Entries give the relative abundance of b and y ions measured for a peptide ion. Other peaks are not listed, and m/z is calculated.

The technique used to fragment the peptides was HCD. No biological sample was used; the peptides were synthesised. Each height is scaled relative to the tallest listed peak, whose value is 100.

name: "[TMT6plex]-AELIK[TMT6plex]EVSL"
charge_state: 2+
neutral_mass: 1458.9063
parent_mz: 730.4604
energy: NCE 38
moz: [571.863, 621.397, 430.250, 543.334, 656.418, 301.207, 507.342, 664.913, 804.503, 917.587, 1030.671, 1159.714, 219.134, 1013.676, 1142.719]
intensity: [100, 53, 46, 35, 29, 28, 27, 26, 15, 9, 7, 7, 4, 1, 1]
label: ["b6 2+", "b7 2+", "b2", "b3", "b4", "b1", "b5 2+", "b8 2+", "y5", "y6", "y7", "y8", "y2", "b5", "b6"]

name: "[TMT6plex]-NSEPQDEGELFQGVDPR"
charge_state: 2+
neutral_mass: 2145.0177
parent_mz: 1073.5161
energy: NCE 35
moz: [272.172, 175.119, 560.288, 900.426, 344.213, 431.245, 1215.533, 1029.469, 1328.617, 1874.861, 785.399, 1086.490, 1246.606, 1586.745, 1475.685]
intensity: [100, 19, 17, 9, 7, 6, 6, 3, 3, 3, 2, 2, 2, 2, 1]
label: ["y2", "y1", "b3", "b6", "b1", "b2", "b9", "b7", "b10", "b15", "b5", "b8", "y11", "y14", "b11"]

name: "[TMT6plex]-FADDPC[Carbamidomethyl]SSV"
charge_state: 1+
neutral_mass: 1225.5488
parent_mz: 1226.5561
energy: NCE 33
moz: [678.330, 563.303, 377.239, 448.276, 549.234, 935.413, 775.382, 1022.445, 1109.477]
intensity: [100, 33, 15, 7, 4, 4, 3, 3, 2]
label: ["b4", "b3", "b1", "b2", "y5", "b6", "b5", "b7", "b8"]

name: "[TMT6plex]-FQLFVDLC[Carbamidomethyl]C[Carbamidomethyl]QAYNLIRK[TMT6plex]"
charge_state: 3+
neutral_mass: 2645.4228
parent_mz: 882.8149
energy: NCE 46
moz: [505.297, 377.239, 618.381, 979.545, 765.450, 376.276, 864.518, 532.377, 872.588, 1035.651, 1092.629, 1106.688, 645.461, 758.545, 1234.747, 1394.778, 1554.808]
intensity: [100, 66, 62, 45, 38, 36, 13, 4, 4, 4, 4, 4, 2, 2, 2, 2, 2]
label: ["b2", "b1", "b3", "b6", "b4", "y1", "b5", "y2", "y5", "y6", "b7", "y7", "y3", "y4", "y8", "y9", "y10"]

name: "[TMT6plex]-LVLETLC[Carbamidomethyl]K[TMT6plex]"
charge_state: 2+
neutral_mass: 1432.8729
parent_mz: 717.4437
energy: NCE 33
moz: [343.254, 442.323, 992.565, 1091.633, 750.438, 684.449, 879.481, 536.306, 376.276, 555.407, 785.497, 898.581, 649.390, 1058.612]
intensity: [100, 81, 78, 74, 66, 56, 53, 51, 44, 39, 36, 31, 24, 8]
label: ["b1", "b2", "y6", "y7", "y4", "b4", "y5", "y2", "y1", "b3", "b5", "b6", "y3", "b7"]

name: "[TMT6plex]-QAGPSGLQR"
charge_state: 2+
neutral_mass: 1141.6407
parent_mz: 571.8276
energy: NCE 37
moz: [727.394, 785.426, 175.119, 840.478, 358.229, 714.389, 968.536, 486.287, 429.266, 670.372, 657.368, 303.178, 473.283, 560.315, 583.340]
intensity: [100, 94, 75, 59, 56, 47, 43, 40, 29, 25, 20, 5, 5, 4, 3]
label: ["b6", "y8", "y1", "b7", "b1", "y7", "b8", "b3", "b2", "b5", "y6", "y2", "y4", "y5", "b4"]

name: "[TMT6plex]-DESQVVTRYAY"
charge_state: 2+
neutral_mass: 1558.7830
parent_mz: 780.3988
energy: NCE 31
moz: [788.399, 689.330, 572.812, 887.467, 772.399, 689.862, 345.197, 1086.558, 1215.600, 474.240, 654.343, 673.330, 871.467, 988.515, 561.272, 253.118, 999.526, 572.283, 182.081, 416.182]
intensity: [100, 67, 58, 56, 52, 44, 42, 37, 36, 33, 23, 17, 17, 14, 13, 9, 9, 8, 6, 4]
label: ["b5", "b4", "b8 2+", "b6", "y6", "b10 2+", "b1", "y9", "y10", "b2", "b9 2+", "y5", "y7", "b7", "b3", "y2", "y8", "y4", "y1", "y3"]

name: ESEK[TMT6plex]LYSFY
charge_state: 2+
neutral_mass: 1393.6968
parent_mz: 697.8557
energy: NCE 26
moz: [979.530, 816.466, 329.150, 1066.562, 703.382, 182.081, 607.319, 416.182, 533.785, 408.737, 352.195, 490.269, 579.245, 217.082, 1213.630, 1178.630, 589.818, 692.329]
intensity: [100, 71, 65, 64, 45, 28, 15, 12, 12, 11, 7, 7, 7, 5, 5, 4, 3, 2]
label: ["b6", "b5", "y2", "b7", "b4", "y1", "b8 2+", "y3", "b7 2+", "b5 2+", "b4 2+", "b6 2+", "y4", "b2", "b8", "y7", "y7 2+", "y5"]

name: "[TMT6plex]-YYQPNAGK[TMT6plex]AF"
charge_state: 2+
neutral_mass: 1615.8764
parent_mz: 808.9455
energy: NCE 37
moz: [933.536, 684.355, 393.234, 556.297, 651.403, 722.440, 1224.657, 690.887, 895.451, 836.483, 966.488, 594.381, 1023.510, 1061.594, 726.406, 781.408]
intensity: [100, 72, 58, 57, 23, 19, 15, 14, 14, 12, 10, 9, 8, 8, 5, 2]
label: ["y7", "b3", "b1", "b2", "y4", "y5", "y9", "b8 2+", "b5", "y6", "b6", "y3", "b7", "y8", "b9 2+", "b4"]

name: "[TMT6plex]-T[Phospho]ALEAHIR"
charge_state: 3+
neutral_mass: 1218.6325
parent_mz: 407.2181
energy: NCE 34
moz: [496.299, 213.135, 425.262, 288.203, 625.342, 175.119, 482.221, 248.653, 595.305, 411.184, 724.348, 738.426, 795.385, 405.235, 313.174, 369.716, 809.463]
intensity: [100, 83, 83, 73, 68, 51, 50, 46, 36, 35, 17, 5, 5, 4, 3, 2, 1]
label: ["y4", "y3 2+", "y3", "y2", "y5", "y1", "b2", "y4 2+", "b3", "b1", "b4", "y6", "b5", "y7 2+", "y5 2+", "y6 2+", "y7"]